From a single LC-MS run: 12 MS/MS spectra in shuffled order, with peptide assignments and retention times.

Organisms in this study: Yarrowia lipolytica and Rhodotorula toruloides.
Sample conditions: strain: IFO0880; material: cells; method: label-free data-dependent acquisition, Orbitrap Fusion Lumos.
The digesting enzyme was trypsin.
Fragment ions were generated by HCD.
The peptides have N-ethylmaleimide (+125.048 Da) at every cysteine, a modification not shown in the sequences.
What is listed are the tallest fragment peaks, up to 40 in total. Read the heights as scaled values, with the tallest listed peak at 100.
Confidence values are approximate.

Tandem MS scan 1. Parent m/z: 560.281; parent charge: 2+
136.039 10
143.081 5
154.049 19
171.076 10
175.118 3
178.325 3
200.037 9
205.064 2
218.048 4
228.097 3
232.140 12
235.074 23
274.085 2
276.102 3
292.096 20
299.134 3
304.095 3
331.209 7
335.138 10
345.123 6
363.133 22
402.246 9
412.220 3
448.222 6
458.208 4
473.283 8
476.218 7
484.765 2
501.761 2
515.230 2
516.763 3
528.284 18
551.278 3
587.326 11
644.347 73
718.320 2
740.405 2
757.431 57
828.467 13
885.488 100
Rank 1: SM(ox)GALGNAAVGR
Conf.: almost certain, 99%
Marked peaks:
| m/z | ion |
|---|---|
| 175.118 | y1 +R |
| 232.140 | y2 +G |
| 331.209 | y3 +V |
| 402.246 | y4 +A |
| 473.283 | y5 +A |
| 587.326 | y6 +N |
| 644.347 | y7 +G |
| 757.431 | y8 +L |
| 828.467 | y9 +A |
| 885.488 | y10 +G |
| 516.763 | y11^2 +M(ox) |
| 235.074 | b2 +SM(ox) |
| 292.096 | b3 +G |
| 363.133 | b4 +A |
| 476.218 | b5 +L |
| 718.320 | b8 +GNA |
| 740.405 | y8-NH3 |
| 484.765 | y11-CH4SO^2 |
| 171.076 | b2-CH4SO |
| 228.097 | b3-CH4SO |
| 274.085 | b3-H2O |
| 299.134 | b4-CH4SO |
| 345.123 | b4-H2O |
| 412.220 | b5-CH4SO |
| 458.208 | b5-H2O |
| 515.230 | b6-H2O |
| 335.138 | a4 |
| 448.222 | a5 |
| 528.284 | parent-CH4SO^2 |
| 551.278 | parent-H2O^2 |
| 143.081 | AA internal |
| 205.064 | M(ox)G internal |
| 276.102 | M(ox)GA internal |
Recorded at 26.8 min

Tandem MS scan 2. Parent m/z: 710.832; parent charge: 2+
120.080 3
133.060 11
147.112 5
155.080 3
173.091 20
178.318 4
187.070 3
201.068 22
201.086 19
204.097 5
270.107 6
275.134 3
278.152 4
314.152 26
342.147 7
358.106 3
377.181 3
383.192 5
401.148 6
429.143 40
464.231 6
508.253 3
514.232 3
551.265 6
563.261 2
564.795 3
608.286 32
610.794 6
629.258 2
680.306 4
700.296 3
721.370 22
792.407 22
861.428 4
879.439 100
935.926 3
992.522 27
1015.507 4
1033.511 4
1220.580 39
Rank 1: AECISALGSWMK
Conf.: almost certain, 99%
Marked peaks:
| m/z | ion |
|---|---|
| 147.112 | y1 +K |
| 278.152 | y2 +M |
| 464.231 | y3 +W |
| 551.265 | y4 +S |
| 608.286 | y5 +G |
| 721.370 | y6 +L |
| 792.407 | y7 +A |
| 879.439 | y8 +S |
| 992.522 | y9 +I |
| 1220.580 | y10 +C |
| 610.794 | y10^2 |
| 201.086 | b2 +AE |
| 429.143 | b3 +C |
| 629.258 | b5 +IS |
| 700.296 | b6 +A |
| 861.428 | y8-H2O |
| 173.091 | a2 |
| 401.148 | a3 |
| 314.152 | CI-CO internal |
| 342.147 | CI internal |
| 358.106 | EC internal |
Recorded at 78.6 min

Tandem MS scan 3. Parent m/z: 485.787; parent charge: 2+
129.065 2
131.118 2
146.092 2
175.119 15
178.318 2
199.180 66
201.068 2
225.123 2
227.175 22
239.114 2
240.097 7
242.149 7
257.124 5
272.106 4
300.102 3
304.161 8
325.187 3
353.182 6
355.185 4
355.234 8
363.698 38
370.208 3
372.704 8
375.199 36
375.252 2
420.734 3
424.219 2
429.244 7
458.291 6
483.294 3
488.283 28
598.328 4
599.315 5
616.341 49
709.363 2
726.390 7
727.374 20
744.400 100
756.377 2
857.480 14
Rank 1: LLQQIAER
Conf.: almost certain, 99%
Marked peaks:
| m/z | ion |
|---|---|
| 175.119 | y1 +R |
| 304.161 | y2 +E |
| 375.199 | y3 +A |
| 488.283 | y4 +I |
| 616.341 | y5 +Q |
| 744.400 | y6 +Q |
| 372.704 | y6^2 |
| 857.480 | y7 +L |
| 429.244 | y7^2 |
| 227.175 | b2 +LL |
| 355.234 | b3 +Q |
| 483.294 | b4 +Q |
| 598.328 | y5-H2O |
| 599.315 | y5-NH3 |
| 726.390 | y6-H2O |
| 727.374 | y6-NH3 |
| 363.698 | y6-H2O^2 |
| 420.734 | y7-NH3^2 |
| 199.180 | a2 |
| 242.149 | LQ internal |
| 257.124 | QQ internal |
| 370.208 | LQQ internal |
Recorded at 37.8 min

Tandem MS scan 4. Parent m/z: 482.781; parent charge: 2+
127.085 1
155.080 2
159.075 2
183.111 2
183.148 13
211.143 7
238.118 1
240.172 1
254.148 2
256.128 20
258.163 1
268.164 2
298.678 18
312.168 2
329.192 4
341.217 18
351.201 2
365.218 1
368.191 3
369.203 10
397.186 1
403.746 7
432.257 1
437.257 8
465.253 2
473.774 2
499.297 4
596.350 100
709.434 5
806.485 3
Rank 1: TGPLPGLPGR
Conf.: almost certain, 99%
Marked peaks:
| m/z | ion |
|---|---|
| 329.192 | y3 +PGR |
| 499.297 | y5 +GL |
| 596.350 | y6 +P |
| 298.678 | y6^2 |
| 709.434 | y7 +L |
| 806.485 | y8 +P |
| 403.746 | y8^2 |
| 432.257 | y9^2 +G |
| 159.075 | b2 +TG |
| 256.128 | b3 +P |
| 312.168 | y3-NH3 |
| 238.118 | b3-H2O |
| 351.201 | b4-H2O |
| 473.774 | parent-H2O^2 |
| 127.085 | GP-CO internal |
| 155.080 | GP internal |
| 183.148 | PL-CO internal |
| 211.143 | PL internal |
| 268.164 | GPL internal |
| 365.218 | GPLP internal |
Recorded at 50.8 min

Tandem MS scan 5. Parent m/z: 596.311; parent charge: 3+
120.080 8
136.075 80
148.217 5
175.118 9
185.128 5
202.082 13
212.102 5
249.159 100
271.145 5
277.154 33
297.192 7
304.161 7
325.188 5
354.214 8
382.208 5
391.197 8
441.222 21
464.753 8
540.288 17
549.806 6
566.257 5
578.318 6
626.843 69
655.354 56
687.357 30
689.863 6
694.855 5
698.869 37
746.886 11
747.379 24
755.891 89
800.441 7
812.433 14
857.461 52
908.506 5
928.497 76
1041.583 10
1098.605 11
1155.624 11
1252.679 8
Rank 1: YLNSGPGGIAGLFVHER
Conf.: almost certain, 99%
Marked peaks:
| m/z | ion |
|---|---|
| 175.118 | y1 +R |
| 304.161 | y2 +E |
| 441.222 | y3 +H |
| 540.288 | y4 +V |
| 687.357 | y5 +F |
| 800.441 | y6 +L |
| 857.461 | y7 +G |
| 928.497 | y8 +A |
| 464.753 | y8^2 |
| 1041.583 | y9 +I |
| 1098.605 | y10 +G |
| 549.806 | y10^2 |
| 1155.624 | y11 +G |
| 578.318 | y11^2 |
| 1252.679 | y12 +P |
| 626.843 | y12^2 |
| 655.354 | y13^2 +G |
| 698.869 | y14^2 +S |
| 755.891 | y15^2 +N |
| 812.433 | y16^2 +L |
| 277.154 | b2 +YL |
| 391.197 | b3 +N |
| 689.863 | y14-H2O^2 |
| 746.886 | y15-H2O^2 |
| 747.379 | y15-NH3^2 |
| 249.159 | a2 |
| 185.128 | IA internal |
| 202.082 | NS internal |
| 212.102 | GPG internal |
| 325.188 | PGGI internal |
| 120.080 | imm. F |
| 136.075 | imm. Y |
Recorded at 71.7 min

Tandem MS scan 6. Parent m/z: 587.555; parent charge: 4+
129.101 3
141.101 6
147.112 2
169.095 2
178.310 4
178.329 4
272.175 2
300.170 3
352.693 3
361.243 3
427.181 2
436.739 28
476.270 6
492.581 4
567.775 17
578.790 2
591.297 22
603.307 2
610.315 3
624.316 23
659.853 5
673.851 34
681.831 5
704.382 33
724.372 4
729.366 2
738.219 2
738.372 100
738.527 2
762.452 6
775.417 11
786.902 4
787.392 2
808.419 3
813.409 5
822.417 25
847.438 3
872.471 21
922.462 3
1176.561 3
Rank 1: LWNSQHRPDLVEPALDDTLK
Conf.: almost certain, 99%
Marked peaks:
| m/z | ion |
|---|---|
| 147.112 | y1 +K |
| 361.243 | y3 +TL |
| 476.270 | y4 +D |
| 591.297 | y5 +D |
| 704.382 | y6 +L |
| 352.693 | y6^2 |
| 775.417 | y7 +A |
| 872.471 | y8 +P |
| 436.739 | y8^2 |
| 300.170 | b2 +LW |
| 922.462 | b7 |
| 567.775 | b9^2 +PD |
| 624.316 | b10^2 +L |
| 673.851 | b11^2 +V |
| 738.372 | b12^2 +E |
| 492.581 | b12^3 |
| 786.902 | b13^2 +P |
| 822.417 | b14^2 +A |
| 129.101 | y1-H2O |
| 729.366 | b12-H2O^2 |
| 813.409 | b14-H2O^2 |
| 272.175 | a2 |
| 141.101 | PA-CO internal |
| 169.095 | PA internal |
Recorded at 61.5 min

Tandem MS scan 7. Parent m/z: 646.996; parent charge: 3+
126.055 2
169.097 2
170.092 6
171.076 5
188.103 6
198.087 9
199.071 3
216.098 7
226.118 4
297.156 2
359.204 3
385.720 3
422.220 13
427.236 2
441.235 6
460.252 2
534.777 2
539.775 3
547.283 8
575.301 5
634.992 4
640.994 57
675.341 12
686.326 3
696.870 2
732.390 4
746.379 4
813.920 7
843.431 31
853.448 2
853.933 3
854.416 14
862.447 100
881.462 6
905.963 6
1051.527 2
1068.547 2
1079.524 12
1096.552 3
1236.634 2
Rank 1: QSPYARPAPQPAQSTPSR
Conf.: almost certain, 99%
Marked peaks:
| m/z | ion |
|---|---|
| 359.204 | y3 +PSR |
| 460.252 | y4 +T |
| 547.283 | y5 +S |
| 675.341 | y6 +Q |
| 746.379 | y7 +A |
| 843.431 | y8 +P |
| 422.220 | y8^2 |
| 1068.547 | y10 +PQ |
| 534.777 | y10^2 |
| 1236.634 | y12 +PA |
| 696.870 | y13^2 +R |
| 732.390 | y14^2 +A |
| 813.920 | y15^2 +Y |
| 862.447 | y16^2 +P |
| 575.301 | y16^3 |
| 905.963 | y17^2 +S |
| 216.098 | b2 +QS |
| 1096.552 | b10 |
| 853.933 | y16-NH3^2 |
| 198.087 | b2-H2O |
| 199.071 | b2-NH3 |
| 686.326 | b6-NH3 |
| 854.416 | b8-NH3 |
| 1079.524 | b10-NH3 |
| 539.775 | b10-H2O^2 |
| 188.103 | a2 |
| 640.994 | parent-H2O^3 |
| 169.097 | PA internal |
| 226.118 | PQ internal |
| 297.156 | APQ internal |
Recorded at 23.9 min

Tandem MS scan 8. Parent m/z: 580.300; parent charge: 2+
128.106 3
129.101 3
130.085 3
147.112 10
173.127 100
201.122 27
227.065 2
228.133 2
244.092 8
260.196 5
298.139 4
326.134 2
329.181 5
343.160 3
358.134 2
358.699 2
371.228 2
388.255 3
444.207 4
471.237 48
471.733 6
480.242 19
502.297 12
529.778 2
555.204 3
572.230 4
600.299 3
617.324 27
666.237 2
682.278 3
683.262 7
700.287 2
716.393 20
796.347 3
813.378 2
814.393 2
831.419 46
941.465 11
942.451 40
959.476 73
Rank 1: TVQDVDNQIK
Conf.: almost certain, 99%
Marked peaks:
| m/z | ion |
|---|---|
| 147.112 | y1 +K |
| 260.196 | y2 +I |
| 388.255 | y3 +Q |
| 502.297 | y4 +N |
| 617.324 | y5 +D |
| 716.393 | y6 +V |
| 358.699 | y6^2 |
| 831.419 | y7 +D |
| 959.476 | y8 +Q |
| 480.242 | y8^2 |
| 529.778 | y9^2 +V |
| 201.122 | b2 +TV |
| 329.181 | b3 +Q |
| 444.207 | b4 +D |
| 129.101 | y1-H2O |
| 130.085 | y1-NH3 |
| 371.228 | y3-NH3 |
| 600.299 | y5-NH3 |
| 814.393 | y7-NH3 |
| 941.465 | y8-H2O |
| 942.451 | y8-NH3 |
| 471.237 | y8-H2O^2 |
| 471.733 | y8-NH3^2 |
| 173.127 | a2 |
| 228.133 | VQ internal |
| 244.092 | QD internal |
| 343.160 | VQD internal |
| 358.134 | DNQ internal |
Recorded at 26.9 min

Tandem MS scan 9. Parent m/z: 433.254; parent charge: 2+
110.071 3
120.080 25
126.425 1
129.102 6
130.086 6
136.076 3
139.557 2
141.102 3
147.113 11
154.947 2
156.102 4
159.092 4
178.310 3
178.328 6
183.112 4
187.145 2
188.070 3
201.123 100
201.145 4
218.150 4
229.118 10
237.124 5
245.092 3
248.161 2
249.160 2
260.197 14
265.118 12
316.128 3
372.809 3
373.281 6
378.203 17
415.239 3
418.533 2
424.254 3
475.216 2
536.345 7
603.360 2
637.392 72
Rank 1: DITYIIK
Conf.: highly likely, 95%
Marked peaks:
| m/z | ion |
|---|---|
| 147.113 | y1 +K |
| 260.197 | y2 +I |
| 373.281 | y3 +I |
| 536.345 | y4 +Y |
| 637.392 | y5 +T |
| 229.118 | b2 +DI |
| 129.102 | y1-H2O |
| 130.086 | y1-NH3 |
| 475.216 | b4-H2O |
| 201.123 | a2 |
| 424.254 | parent-H2O^2 |
| 237.124 | TY-CO internal |
| 265.118 | TY internal |
| 378.203 | ITY internal |
| 136.076 | imm. Y |
Recorded at 57.3 min

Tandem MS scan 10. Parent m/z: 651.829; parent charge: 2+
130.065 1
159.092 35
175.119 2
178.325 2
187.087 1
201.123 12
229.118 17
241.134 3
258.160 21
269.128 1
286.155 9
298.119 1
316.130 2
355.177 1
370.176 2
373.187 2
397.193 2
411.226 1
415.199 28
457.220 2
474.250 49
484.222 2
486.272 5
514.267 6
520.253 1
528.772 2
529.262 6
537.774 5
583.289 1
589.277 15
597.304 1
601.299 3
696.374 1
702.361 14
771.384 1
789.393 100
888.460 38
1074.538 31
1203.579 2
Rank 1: VEWVSIDPAMR
Conf.: almost certain, 99%
Marked peaks:
| m/z | ion |
|---|---|
| 175.119 | y1 +R |
| 474.250 | y4 +PAM |
| 589.277 | y5 +D |
| 702.361 | y6 +I |
| 789.393 | y7 +S |
| 888.460 | y8 +V |
| 1074.538 | y9 +W |
| 537.774 | y9^2 |
| 1203.579 | y10 +E |
| 229.118 | b2 +VE |
| 415.199 | b3 +W |
| 514.267 | b4 +V |
| 601.299 | b5 +S |
| 457.220 | y4-NH3 |
| 771.384 | y7-H2O |
| 528.772 | y9-H2O^2 |
| 529.262 | y9-NH3^2 |
| 583.289 | b5-H2O |
| 696.374 | b6-H2O |
| 201.123 | a2 |
| 486.272 | a4 |
| 258.160 | WV-CO internal |
| 286.155 | WV internal |
| 298.119 | EW-H2O internal |
| 316.130 | EW internal |
| 355.177 | WVS-H2O internal |
| 373.187 | WVS internal |
| 159.092 | imm. W |
Recorded at 68.3 min

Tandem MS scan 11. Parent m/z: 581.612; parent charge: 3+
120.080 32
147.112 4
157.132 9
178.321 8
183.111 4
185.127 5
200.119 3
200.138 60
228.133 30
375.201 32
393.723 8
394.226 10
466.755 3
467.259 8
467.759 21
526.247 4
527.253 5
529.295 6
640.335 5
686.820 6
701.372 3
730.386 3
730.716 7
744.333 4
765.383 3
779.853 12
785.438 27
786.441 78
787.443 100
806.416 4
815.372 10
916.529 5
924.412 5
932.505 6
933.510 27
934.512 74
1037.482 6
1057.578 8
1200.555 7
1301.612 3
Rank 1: LAADATYLDCFRMK
Conf.: almost certain, 99%
Marked peaks:
| m/z | ion |
|---|---|
| 147.112 | y1 +K |
| 924.412 | y6 |
| 1037.482 | y7 +L |
| 1200.555 | y8 +Y |
| 1301.612 | y9 +T |
| 686.820 | y10^2 +A |
| 744.333 | y11^2 +D |
| 779.853 | y12^2 +A |
| 815.372 | y13^2 +A |
| 185.127 | b2 +LA |
| 157.132 | a2 |
| 120.080 | imm. F |
Recorded at 74.2 min

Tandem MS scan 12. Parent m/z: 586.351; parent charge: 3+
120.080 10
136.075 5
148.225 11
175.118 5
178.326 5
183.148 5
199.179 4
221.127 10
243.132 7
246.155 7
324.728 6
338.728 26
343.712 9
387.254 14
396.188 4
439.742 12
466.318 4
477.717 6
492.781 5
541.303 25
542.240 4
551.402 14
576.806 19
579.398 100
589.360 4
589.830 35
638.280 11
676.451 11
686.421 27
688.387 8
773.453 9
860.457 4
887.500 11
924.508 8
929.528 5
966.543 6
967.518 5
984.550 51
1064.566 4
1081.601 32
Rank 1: LRVPLPPPNSPLSTLR
Conf.: almost certain, 99%
Marked peaks:
| m/z | ion |
|---|---|
| 175.118 | y1 +R |
| 589.360 | y5 |
| 686.421 | y6 +P |
| 343.712 | y6^2 |
| 773.453 | y7 +S |
| 887.500 | y8 +N |
| 984.550 | y9 +P |
| 492.781 | y9^2 |
| 1081.601 | y10 +P |
| 541.303 | y10^2 |
| 589.830 | y11^2 +P |
| 466.318 | b4 |
| 579.398 | b5 +L |
| 676.451 | b6 +P |
| 338.728 | b6^2 |
| 387.254 | b7^2 +P |
| 966.543 | y9-H2O |
| 967.518 | y9-NH3 |
| 1064.566 | y10-NH3 |
| 551.402 | a5 |
| 396.188 | PPNS internal |
Recorded at 70.5 min